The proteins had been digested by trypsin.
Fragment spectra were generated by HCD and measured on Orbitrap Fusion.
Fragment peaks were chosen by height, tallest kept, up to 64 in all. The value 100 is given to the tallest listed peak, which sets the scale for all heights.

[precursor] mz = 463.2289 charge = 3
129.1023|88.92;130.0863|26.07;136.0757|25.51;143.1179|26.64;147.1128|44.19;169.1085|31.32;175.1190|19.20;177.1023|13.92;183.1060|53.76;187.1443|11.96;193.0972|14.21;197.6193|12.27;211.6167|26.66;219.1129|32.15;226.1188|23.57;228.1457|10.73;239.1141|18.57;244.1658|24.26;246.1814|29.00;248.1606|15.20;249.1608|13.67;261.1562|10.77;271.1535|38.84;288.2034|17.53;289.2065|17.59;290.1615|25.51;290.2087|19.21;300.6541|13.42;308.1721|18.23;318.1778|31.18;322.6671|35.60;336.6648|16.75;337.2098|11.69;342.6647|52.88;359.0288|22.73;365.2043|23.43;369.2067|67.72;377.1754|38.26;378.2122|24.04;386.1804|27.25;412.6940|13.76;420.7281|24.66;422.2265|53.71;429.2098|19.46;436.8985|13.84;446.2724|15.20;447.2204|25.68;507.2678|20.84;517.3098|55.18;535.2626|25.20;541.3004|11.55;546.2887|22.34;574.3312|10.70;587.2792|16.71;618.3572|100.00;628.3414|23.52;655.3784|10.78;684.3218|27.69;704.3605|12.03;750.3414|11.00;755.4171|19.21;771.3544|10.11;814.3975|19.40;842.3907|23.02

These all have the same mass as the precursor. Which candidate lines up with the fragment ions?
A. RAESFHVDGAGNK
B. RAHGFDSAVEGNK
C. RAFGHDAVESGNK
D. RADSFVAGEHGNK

Answer: B (RAHGFDSAVEGNK).

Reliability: 99%
Identified fragments: 129.1023 = y1-H2O | 130.0863 = y1-NH3 | 147.1128 = y1 | 183.1060 = b3^2+ | 211.6167 = b4^2+ | 228.1457 = b2 | 261.1562 = y2 | 300.6541 = y6-NH3^2+ | 318.1778 = y3 | 337.2098 = a3 | 342.6647 = b6^2+ | 365.2043 = b3 | 377.1754 = b7-H2O^2+ | 386.1804 = b7^2+ | 412.6940 = b8-H2O^2+ | 422.2265 = b4 | 429.2098 = y4-H2O | 447.2204 = y4 | 546.2887 = y5 | 684.3218 = b6 | 704.3605 = y7 | 771.3544 = b7 | 814.3975 = a8 | 842.3907 = b8